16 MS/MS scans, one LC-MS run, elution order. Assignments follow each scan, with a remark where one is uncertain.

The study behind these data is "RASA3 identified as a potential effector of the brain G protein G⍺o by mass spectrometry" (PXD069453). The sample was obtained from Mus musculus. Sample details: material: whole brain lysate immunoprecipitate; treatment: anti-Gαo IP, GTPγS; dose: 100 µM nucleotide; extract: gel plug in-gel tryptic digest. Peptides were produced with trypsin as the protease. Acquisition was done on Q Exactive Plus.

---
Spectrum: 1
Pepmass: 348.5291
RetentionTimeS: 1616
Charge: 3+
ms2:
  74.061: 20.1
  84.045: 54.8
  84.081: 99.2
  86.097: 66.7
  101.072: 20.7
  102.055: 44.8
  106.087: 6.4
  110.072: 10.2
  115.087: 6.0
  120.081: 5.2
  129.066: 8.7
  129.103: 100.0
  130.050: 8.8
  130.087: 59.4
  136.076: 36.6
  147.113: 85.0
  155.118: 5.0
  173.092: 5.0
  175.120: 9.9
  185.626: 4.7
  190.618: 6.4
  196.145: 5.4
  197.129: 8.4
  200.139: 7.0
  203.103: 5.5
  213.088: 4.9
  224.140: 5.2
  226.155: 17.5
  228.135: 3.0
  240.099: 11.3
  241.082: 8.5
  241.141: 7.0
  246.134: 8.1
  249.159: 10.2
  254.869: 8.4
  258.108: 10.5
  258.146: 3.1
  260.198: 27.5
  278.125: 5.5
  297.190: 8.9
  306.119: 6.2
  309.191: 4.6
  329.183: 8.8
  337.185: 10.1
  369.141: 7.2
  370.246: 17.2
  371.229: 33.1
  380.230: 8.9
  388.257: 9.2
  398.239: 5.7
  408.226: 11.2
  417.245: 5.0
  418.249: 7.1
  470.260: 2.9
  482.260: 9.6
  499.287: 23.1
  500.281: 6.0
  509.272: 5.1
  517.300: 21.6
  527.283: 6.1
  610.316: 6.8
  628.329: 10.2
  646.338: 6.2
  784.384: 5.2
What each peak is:
129.103: y1-H2O
84.081: immonium K-NH3
147.113: y1
86.097: immonium L/I
130.087: y1-NH3
84.045: immonium E-H2O
102.055: immonium E
371.229: y3-NH3
260.198: y2
499.287: y4-H2O
517.300: y4
101.072: immonium Q
74.061: y1++
226.155: b2
370.246: y3-H2O
240.099: EQ-H2O internal
258.108: EQ internal
628.329: y5-H2O
388.257: y3
297.190: b3
380.230: b4-H2O
200.139: KA internal
190.618: b4-H2O++
646.338: y5
527.283: b5
398.239: b4
784.384: b7
509.272: b5-H2O
173.092: AT internal
Proposed peptides:
1. PKATEEQLK, probability 0.99
Mass error: -0.4 ppm
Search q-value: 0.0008
Observed mass: 1042.565 Da
Order not fixed by the main ion series: P1-K2

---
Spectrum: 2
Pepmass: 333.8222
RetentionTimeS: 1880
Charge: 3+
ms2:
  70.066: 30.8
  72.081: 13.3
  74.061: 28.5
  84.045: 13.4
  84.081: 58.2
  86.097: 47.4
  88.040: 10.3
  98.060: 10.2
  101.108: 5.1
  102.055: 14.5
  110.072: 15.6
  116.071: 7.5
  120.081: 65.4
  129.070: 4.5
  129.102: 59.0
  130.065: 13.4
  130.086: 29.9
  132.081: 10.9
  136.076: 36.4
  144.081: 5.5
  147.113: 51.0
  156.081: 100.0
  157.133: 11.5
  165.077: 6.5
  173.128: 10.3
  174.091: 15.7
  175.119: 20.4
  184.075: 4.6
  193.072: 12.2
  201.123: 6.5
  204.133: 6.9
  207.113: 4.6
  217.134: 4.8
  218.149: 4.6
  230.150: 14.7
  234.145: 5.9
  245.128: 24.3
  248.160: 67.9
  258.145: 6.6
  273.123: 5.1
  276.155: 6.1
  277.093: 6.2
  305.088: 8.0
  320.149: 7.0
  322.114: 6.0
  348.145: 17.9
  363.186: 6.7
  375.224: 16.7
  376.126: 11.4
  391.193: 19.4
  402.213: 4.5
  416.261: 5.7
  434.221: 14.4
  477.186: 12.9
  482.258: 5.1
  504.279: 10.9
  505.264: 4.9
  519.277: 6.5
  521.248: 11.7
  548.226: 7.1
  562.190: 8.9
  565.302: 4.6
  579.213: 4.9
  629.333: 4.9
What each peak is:
248.160: y2
129.102: y1-H2O
84.081: immonium K-NH3
147.113: y1
130.086: y1-NH3
74.061: y1++
348.145: b2-H2O
110.072: immonium H
230.150: y2-H2O
102.055: immonium E
434.221: y4
84.045: immonium E-H2O
477.186: b3-H2O
88.040: immonium D
116.071: y2-NH3++
548.226: b4-H2O
363.186: y3
101.108: immonium K
505.264: y5
Proposed peptides:
1. (ac)-WHEAADTK, probability 0.90
Mass error: -1.0 ppm
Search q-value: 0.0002
Observed mass: 998.445 Da
Order not fixed by the main ion series: W1-E3

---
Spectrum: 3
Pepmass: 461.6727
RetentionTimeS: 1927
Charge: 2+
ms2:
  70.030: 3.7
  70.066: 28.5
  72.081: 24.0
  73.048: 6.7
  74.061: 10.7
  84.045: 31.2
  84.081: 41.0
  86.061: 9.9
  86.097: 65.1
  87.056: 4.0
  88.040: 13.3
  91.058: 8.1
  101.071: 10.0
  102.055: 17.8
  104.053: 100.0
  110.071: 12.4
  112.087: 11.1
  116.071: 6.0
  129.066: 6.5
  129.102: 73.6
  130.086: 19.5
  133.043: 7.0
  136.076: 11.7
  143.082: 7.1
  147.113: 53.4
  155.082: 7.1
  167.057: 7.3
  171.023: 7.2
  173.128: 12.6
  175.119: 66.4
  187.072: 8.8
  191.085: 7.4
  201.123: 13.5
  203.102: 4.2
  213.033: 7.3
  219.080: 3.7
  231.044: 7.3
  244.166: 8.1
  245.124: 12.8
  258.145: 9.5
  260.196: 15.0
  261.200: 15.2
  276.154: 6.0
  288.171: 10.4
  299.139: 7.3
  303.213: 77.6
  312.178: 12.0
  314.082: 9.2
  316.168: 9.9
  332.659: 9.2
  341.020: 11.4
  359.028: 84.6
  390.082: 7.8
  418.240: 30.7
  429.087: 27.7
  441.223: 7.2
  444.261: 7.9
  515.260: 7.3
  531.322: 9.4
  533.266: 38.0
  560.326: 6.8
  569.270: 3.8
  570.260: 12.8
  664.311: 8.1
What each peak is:
104.053: immonium M
303.213: y2
175.119: y1
84.081: immonium K-NH3
533.266: y4
418.240: y3
88.040: immonium D
112.087: immonium R-NH3
332.659: y5++
664.311: y5
390.082: b3
515.260: y4-H2O
231.044: a2
Proposed peptides:
1. C(pyrocam)DMDDKR, probability 0.70
2. something unlisted, probability 0.30
Observed mass: 921.331 Da

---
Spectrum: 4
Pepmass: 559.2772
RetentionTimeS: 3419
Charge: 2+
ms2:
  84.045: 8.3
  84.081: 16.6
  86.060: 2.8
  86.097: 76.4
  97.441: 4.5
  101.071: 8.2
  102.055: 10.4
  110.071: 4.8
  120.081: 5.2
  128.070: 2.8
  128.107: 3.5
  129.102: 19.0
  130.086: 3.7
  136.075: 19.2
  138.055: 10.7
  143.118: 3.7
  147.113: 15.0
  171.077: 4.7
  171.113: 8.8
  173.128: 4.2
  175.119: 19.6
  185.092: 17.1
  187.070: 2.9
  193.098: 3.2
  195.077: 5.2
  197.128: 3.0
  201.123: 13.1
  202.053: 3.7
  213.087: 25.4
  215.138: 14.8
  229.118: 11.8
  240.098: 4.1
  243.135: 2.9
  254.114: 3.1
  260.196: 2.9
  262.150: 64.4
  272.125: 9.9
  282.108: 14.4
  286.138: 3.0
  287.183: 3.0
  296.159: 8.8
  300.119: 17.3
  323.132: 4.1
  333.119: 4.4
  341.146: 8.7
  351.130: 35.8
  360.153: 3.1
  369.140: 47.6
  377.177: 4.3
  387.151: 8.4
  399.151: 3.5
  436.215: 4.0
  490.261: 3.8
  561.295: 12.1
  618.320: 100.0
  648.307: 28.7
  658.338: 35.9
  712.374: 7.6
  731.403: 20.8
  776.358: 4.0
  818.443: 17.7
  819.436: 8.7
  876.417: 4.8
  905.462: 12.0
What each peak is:
618.320: y6
86.097: immonium L/I
262.150: y2
369.140: b4-H2O
213.087: b2
731.403: y7
175.119: y1
818.443: y8
300.119: b3
185.092: a2
282.108: b3-H2O
201.123: SI internal
561.295: y5
905.462: y9
229.118: ID internal
102.055: immonium E
272.125: a3
171.113: IG internal
387.151: b4
84.045: immonium E-H2O
195.077: b2-H2O
377.177: y3
173.128: SI-CO internal
490.261: y4
143.118: IG-CO internal
360.153: y3-NH3
128.070: a1
Proposed peptides:
1. (+26)-EGSSIGAIDSR, probability 0.85
2. something unlisted, probability 0.15
Mass error: -1.1 ppm
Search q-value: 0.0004
Observed mass: 1116.540 Da
Order not fixed by the main ion series: E1-G2

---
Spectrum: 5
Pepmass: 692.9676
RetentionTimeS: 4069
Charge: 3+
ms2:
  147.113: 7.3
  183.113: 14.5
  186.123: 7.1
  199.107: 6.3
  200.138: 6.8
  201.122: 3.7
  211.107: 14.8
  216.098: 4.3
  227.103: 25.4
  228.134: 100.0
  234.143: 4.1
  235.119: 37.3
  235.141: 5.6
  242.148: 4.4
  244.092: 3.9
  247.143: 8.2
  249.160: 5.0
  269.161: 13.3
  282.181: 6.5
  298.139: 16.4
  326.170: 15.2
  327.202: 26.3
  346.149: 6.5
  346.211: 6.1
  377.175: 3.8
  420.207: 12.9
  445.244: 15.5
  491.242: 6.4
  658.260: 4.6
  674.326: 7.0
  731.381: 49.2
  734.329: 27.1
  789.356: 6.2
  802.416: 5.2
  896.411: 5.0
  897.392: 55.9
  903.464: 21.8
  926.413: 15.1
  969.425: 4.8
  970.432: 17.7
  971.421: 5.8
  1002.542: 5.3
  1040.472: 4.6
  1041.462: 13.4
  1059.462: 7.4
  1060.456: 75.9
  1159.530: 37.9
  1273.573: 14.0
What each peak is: -
Proposed peptides: no peptide assigned
Observed mass: 2075.881 Da

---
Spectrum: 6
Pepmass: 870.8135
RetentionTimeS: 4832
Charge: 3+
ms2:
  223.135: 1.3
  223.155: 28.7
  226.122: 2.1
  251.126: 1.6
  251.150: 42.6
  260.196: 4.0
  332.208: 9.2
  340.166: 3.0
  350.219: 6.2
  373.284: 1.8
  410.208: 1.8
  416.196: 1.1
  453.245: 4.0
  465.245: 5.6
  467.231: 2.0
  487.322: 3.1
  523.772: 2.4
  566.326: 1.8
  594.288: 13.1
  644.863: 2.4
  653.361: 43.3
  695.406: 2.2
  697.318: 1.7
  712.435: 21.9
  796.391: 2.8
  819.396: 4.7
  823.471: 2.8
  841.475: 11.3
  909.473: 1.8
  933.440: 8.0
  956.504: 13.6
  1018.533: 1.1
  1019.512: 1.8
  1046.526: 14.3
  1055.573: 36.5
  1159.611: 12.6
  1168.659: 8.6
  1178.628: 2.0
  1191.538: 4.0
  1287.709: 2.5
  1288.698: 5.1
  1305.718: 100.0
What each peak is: -
Proposed peptides: unassigned
Observed mass: 2609.419 Da

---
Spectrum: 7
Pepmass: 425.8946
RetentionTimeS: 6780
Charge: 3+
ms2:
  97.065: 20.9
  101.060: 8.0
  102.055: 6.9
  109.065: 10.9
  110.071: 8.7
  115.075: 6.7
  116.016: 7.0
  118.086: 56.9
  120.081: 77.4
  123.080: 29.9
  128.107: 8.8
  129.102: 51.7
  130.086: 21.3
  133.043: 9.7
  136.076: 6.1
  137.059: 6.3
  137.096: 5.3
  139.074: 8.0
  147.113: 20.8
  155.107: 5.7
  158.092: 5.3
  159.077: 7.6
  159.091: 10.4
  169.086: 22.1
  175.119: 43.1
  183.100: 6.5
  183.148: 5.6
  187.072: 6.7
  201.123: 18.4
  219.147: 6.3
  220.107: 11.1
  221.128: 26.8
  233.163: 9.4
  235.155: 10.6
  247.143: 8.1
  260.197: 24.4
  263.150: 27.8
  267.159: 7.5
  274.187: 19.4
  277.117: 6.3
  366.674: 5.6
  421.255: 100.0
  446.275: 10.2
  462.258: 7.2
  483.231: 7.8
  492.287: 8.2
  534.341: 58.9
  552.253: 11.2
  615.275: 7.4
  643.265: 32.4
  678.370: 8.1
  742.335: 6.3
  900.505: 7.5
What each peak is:
421.255: y3
120.081: immonium F
534.341: y4
175.119: y1
643.265: b5
263.150: b2
274.187: y2
235.155: a2
133.043: immonium C(cam)
110.071: immonium H
247.143: FV internal
483.231: b4
615.275: a5
742.335: b6
219.147: FV-CO internal
136.076: immonium Y
158.092: y1-NH3
Proposed peptides:
1. (+26)-VHYGC(cam)VIFVR, probability 0.85
2. something unlisted, probability 0.15
Mass error: +2.0 ppm
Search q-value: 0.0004
Observed mass: 1274.662 Da
Order not fixed by the main ion series: V1-H2, Y3-G4

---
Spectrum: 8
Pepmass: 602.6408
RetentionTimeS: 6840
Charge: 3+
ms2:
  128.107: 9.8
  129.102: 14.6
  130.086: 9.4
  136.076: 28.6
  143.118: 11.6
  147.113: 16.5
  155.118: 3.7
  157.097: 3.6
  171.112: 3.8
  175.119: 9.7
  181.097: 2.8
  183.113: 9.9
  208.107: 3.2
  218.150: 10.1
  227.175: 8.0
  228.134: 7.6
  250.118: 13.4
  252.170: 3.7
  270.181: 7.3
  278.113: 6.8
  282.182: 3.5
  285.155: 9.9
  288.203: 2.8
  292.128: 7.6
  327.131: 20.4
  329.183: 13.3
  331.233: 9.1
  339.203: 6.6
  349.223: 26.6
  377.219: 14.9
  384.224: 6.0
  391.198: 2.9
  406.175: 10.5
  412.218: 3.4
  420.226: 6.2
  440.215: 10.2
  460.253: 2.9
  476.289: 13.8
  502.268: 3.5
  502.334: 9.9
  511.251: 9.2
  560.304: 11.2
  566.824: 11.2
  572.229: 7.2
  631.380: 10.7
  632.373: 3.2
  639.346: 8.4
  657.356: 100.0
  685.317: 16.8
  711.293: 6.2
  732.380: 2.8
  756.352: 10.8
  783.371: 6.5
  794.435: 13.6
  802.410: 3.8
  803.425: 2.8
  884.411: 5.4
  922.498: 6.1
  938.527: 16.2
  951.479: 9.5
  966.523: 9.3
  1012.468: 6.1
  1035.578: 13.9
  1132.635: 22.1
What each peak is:
136.076: immonium Y
685.317: b5
794.435: y6
756.352: b6
631.380: y5
502.334: y4
175.119: y1
572.229: b4
922.498: y7
1012.468: b8
884.411: b7
288.203: y2
Proposed peptides:
1. (ac)-DREELAQQYETILR, probability 0.65
2. something unlisted, probability 0.35
Observed mass: 1804.901 Da

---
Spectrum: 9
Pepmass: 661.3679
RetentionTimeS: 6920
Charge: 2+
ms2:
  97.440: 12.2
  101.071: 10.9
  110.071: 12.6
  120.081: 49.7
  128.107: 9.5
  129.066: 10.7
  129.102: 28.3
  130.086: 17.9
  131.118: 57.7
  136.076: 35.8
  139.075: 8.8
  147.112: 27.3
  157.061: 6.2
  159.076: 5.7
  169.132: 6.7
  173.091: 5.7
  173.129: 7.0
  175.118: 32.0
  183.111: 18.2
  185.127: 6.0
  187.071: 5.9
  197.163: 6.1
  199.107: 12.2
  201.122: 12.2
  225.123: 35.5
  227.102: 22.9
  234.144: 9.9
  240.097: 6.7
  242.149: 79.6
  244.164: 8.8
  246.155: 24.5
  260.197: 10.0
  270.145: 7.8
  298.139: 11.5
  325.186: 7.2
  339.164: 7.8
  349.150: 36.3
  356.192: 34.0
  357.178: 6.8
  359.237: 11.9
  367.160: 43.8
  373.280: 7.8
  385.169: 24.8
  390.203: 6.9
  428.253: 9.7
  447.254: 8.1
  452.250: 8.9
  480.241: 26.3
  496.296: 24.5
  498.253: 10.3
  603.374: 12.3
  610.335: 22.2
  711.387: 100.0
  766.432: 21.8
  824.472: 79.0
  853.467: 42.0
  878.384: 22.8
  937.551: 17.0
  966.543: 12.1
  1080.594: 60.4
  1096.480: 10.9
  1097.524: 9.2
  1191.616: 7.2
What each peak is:
242.149: b2
1080.594: y9
853.467: y7
136.076: immonium Y
225.123: b2-NH3
356.192: b3
129.102: y1-H2O
147.112: y1
766.432: y6
130.086: y1-NH3
603.374: y5
966.543: y8
101.071: immonium Q
260.197: y2
452.250: b4-NH3
373.280: y3
339.164: b3-NH3
1191.616: y10-NH3
Proposed peptides:
1. LQNLSYTEILK, probability 0.90
Mass error: -5.8 ppm
Observed mass: 1320.721 Da
Order not fixed by the main ion series: L1-Q2, T7-E8

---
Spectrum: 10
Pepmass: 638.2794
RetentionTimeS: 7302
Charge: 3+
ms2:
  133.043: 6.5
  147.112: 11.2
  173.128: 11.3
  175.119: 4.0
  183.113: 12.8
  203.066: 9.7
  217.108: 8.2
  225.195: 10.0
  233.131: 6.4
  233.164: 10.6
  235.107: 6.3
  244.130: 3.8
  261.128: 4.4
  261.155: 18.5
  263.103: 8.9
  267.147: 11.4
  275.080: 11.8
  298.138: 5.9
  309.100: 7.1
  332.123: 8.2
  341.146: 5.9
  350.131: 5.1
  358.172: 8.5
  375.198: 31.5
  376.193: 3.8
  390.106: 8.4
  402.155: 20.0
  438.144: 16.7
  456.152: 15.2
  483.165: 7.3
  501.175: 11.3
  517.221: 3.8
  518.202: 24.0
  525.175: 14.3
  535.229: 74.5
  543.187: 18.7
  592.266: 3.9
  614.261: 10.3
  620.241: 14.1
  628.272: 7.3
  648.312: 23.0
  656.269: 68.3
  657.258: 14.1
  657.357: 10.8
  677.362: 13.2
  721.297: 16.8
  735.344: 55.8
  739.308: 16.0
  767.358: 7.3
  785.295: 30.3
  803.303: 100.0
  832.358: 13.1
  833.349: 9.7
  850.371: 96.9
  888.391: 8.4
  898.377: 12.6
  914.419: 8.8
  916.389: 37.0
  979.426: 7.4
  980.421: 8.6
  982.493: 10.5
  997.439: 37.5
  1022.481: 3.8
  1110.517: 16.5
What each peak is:
850.371: y7
535.229: y4
735.344: y6
997.439: y8
375.198: y3
518.202: y4-NH3
648.312: y5
261.155: y2
1110.517: y9
832.358: y7-H2O
275.080: C(cam)N internal
501.175: b4
147.112: y1
833.349: y7-NH3
203.066: DS internal
263.103: FD internal
980.421: y8-NH3
358.172: y3-NH3
332.123: FDS-H2O internal
979.426: y8-H2O
483.165: b4-H2O
133.043: immonium C(cam)
235.107: FD-CO internal
350.131: FDS internal
244.130: y2-NH3
517.221: y4-H2O
Proposed peptides:
1. M(ox)HESMK(carb)LFDSIC(cam)NNK, probability 0.90
Mass error: -5.9 ppm
Observed mass: 1911.816 Da
Order not fixed by the main ion series: M1-S4, M5-K6

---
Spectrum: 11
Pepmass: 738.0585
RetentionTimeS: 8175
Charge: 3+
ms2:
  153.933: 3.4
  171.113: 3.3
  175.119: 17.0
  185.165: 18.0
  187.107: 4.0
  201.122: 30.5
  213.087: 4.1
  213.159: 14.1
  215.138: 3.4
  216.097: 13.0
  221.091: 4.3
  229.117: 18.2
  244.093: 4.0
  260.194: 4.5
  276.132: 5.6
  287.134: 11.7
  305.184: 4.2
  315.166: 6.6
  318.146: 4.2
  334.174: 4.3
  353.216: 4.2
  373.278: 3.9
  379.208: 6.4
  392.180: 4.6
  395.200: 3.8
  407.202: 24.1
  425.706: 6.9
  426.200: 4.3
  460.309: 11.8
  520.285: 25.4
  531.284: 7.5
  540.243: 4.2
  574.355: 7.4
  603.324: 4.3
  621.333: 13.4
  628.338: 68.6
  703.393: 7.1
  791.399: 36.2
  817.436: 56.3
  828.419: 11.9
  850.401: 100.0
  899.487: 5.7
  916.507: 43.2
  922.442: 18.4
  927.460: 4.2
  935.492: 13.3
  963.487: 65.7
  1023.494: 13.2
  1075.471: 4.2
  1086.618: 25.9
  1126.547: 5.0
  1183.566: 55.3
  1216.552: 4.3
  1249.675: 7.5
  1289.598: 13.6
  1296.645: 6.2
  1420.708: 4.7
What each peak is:
850.401: b9
963.487: b10
817.436: y7
1183.566: b12
916.507: y8
201.122: SL internal
1086.618: y10
520.285: b5
407.202: b4
229.117: DI internal
185.165: IV-CO internal
213.159: IV internal
621.333: b6
935.492: a10
216.097: TGG internal
460.309: y4
1249.675: y11
574.355: y5
703.393: y6
425.706: b9++
315.166: NSL internal
379.208: a4
1296.645: b13
899.487: y8-NH3
1126.547: b11
392.180: DIY internal
260.194: y2
221.091: YG internal
334.174: IYG internal
603.324: b6-H2O
244.093: NE internal
373.278: y3
395.200: GSHI internal
215.138: IT internal
171.113: GI internal
Proposed peptides:
1. (+26)-VGSHITGGDIYGIVNENSLIK, probability 0.70
2. something unlisted, probability 0.30
Observed mass: 2211.154 Da

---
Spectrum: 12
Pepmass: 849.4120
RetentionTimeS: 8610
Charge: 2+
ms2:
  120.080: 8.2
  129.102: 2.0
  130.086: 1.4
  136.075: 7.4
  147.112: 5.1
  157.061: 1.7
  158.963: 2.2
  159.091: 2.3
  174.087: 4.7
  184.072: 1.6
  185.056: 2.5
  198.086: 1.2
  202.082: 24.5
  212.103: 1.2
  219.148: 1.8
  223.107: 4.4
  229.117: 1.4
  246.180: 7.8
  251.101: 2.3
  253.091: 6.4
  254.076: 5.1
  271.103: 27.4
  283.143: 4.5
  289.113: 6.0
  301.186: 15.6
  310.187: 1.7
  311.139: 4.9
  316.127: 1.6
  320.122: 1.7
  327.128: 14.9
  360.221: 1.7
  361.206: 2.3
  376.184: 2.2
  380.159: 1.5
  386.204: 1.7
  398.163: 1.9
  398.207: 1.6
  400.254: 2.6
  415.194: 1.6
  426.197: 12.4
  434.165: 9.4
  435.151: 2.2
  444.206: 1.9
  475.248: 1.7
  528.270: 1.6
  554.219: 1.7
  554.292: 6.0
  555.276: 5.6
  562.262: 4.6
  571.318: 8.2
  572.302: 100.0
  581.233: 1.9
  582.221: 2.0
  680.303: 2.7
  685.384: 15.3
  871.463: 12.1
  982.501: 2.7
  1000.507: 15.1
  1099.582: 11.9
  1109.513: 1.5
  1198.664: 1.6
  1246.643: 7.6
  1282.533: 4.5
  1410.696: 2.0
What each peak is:
572.302: y5
271.103: b3-H2O
202.082: b2
685.384: y6
1000.507: y8
327.128: PNN(deam) internal
426.197: PNN(deam)V internal
871.463: y7
1099.582: y9
434.165: b4-H2O
120.080: immonium F
246.180: y2
1246.643: y10
136.075: immonium Y
289.113: b3
555.276: y5-NH3
147.112: y1
311.139: YF internal
174.087: a2
562.262: FVEW internal
283.143: YF-CO internal
223.107: SY-CO internal
982.501: y8-H2O
680.303: b6-H2O
185.056: b2-NH3
159.091: immonium W
361.206: y3
251.101: SY internal
376.184: FVE internal
435.151: b4-NH3
582.221: b5-NH3
129.102: y1-H2O
581.233: b5-H2O
475.248: y4
415.194: VEW internal
184.072: b2-H2O
316.127: EW internal
130.086: y1-NH3
229.117: VE internal
212.103: PN internal
Proposed peptides:
1. NSSYFVEWIPNN(deam)VK, probability 0.75
2. NSSYFVEWIPN(deam)NVK, probability 0.25
The doubt is over which residue is modified.
Observed mass: 1696.809 Da

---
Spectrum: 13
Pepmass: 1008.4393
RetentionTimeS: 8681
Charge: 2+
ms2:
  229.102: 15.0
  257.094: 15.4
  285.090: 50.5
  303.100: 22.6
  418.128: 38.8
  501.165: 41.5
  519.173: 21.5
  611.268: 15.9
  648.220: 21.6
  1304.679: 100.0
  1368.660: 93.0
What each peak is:
1368.660: y12
285.090: b2-H2O
501.165: b4-H2O
418.128: b3
303.100: b2
648.220: b5
519.173: b4
611.268: y5
Proposed peptides:
1. (ac)-MEDTEPFSAELLSAM(ox)MR, probability 0.20
2. (ac)-MEDTEPFSAELLSAMM(ox)R, probability 0.20
3. something unlisted, probability 0.60
The doubt is over which residue is modified.
Observed mass: 2014.864 Da

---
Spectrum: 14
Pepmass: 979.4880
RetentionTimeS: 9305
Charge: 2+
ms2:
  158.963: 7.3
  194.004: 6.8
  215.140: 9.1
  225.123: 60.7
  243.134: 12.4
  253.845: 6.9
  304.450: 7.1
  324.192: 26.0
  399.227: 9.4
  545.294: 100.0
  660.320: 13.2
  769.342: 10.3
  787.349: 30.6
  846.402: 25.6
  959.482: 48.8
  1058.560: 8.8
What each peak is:
545.294: y5
225.123: b2-H2O
959.482: y8
787.349: b8
324.192: b3-H2O
846.402: y7
660.320: y6
243.134: b2
769.342: b8-H2O
399.227: b4
215.140: a2
1058.560: y9
Proposed peptides:
1. (ac)-ISVGSDADLVIWDPDSVK, probability 0.40
2. something unlisted, probability 0.60
Observed mass: 1956.961 Da

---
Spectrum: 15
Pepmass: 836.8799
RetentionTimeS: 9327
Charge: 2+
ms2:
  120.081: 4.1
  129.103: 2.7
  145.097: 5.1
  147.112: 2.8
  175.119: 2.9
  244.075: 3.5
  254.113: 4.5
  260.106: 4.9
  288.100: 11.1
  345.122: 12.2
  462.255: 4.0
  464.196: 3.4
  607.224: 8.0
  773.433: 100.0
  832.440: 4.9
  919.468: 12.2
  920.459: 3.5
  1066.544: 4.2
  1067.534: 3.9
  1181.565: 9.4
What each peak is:
919.468: y9
345.122: b3
288.100: b2
1181.565: y11
607.224: b5
260.106: a2
832.440: y8
1066.544: y10
120.081: immonium F
462.255: y4
147.112: y1
129.103: y1-H2O
Proposed peptides:
1. (+26)-TC(cam)GFDFSGALEDISK, probability 0.90
Mass error: +0.1 ppm
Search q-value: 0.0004
Observed mass: 1671.745 Da
Order not fixed by the main ion series: T1-C2, G8-E11, D12-S14

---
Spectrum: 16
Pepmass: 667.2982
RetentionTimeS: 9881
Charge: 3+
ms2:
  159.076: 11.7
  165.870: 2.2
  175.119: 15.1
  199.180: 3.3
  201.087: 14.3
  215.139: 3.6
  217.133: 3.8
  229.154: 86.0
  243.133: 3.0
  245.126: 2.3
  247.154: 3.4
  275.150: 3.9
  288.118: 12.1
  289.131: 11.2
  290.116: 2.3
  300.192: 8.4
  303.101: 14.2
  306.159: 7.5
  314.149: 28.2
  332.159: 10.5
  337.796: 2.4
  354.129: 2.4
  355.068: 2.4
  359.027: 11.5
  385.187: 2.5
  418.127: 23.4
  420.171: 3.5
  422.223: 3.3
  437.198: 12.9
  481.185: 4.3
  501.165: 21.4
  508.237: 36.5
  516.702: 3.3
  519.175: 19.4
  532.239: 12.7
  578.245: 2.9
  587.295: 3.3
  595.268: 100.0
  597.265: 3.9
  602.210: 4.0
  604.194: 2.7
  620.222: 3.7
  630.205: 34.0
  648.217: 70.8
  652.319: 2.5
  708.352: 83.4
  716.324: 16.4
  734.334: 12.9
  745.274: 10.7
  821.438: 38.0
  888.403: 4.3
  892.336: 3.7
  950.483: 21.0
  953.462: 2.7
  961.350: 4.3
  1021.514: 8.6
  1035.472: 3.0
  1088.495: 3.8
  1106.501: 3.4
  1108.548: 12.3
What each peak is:
595.268: y5
708.352: y6
648.217: b5
821.438: y7
508.237: y4
630.205: b5-H2O
314.149: PFS-H2O internal
418.127: b3
501.165: b4-H2O
950.483: y8
519.175: b4
175.119: y1
201.087: AE internal
303.101: b2
437.198: y3
532.239: PFSAE internal
1108.548: y10
288.118: SAE internal
159.076: SA internal
289.131: y2-NH3
745.274: b6
332.159: PFS internal
1021.514: y9
306.159: y2
961.350: b8-H2O
620.222: a5
892.336: b7
215.139: EL-CO internal
420.171: y3-NH3
243.133: EL internal
578.245: y5-NH3
290.116: SAM internal
Proposed peptides:
1. (ac)-MEDTEPFSAELLSAMMR, probability 0.90
Mass error: -0.5 ppm
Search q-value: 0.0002
Observed mass: 1998.873 Da
Order not fixed by the main ion series: M1-E2